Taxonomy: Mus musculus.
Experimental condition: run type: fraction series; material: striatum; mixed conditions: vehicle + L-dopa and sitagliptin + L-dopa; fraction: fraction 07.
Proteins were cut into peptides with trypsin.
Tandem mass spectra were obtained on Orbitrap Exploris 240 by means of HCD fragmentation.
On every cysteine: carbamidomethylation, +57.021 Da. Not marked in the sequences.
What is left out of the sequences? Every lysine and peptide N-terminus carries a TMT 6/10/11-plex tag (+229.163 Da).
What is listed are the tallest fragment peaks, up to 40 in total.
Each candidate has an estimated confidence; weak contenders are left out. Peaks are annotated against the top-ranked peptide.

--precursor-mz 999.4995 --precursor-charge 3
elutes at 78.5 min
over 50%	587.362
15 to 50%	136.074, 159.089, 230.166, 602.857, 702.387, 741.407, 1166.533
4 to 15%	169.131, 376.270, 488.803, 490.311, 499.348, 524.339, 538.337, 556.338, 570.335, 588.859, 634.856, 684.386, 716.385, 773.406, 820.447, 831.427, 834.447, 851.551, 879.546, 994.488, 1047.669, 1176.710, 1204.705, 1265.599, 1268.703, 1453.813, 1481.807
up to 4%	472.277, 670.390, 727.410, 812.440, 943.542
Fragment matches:
| m/z | ion |
|---|---|
| 376.270 | y1 +K |
| 490.311 | y2 +N |
| 587.362 | y3 +P |
| 702.387 | y4 +D |
| 831.427 | y5 +E |
| 994.488 | y6 +Y |
| 1166.533 | y8 +GD |
| 1265.599 | y9 +V |
| 499.348 | b2 +LR |
| 943.542 | b6 |
| 472.277 | b6++ |
| 570.335 | b8++ +PV |
| 1268.703 | b9 +E |
| 634.856 | b9++ |
| 716.385 | b10++ +Y |
| 773.406 | b11++ +N |
| 879.546 | b6-CH4SO |
| 1204.705 | b9-CH4SO |
| 1481.807 | b11-CH4SO |
| 136.074 | imm(Y) |
| 159.089 | imm(W) |
| 230.166 | tag ion |
Ranking:
1. LRPISM[Oxidation]PVEYNWVGDYEDPNK, probability 0.99
Formula: C130[13C]8H208N30[15N]2O40S | Calculated monoisotopic mass: 2995.5155 Da | Precursor error: -13.0 ppm | Intensity explained: 69% | From protein: Connector enhancer of kinase suppressor of ras 2 (Cnksr2, Q80YA9) | Residues: 437-457 | Species: Mus musculus | Neutral mass: 2995.477 Da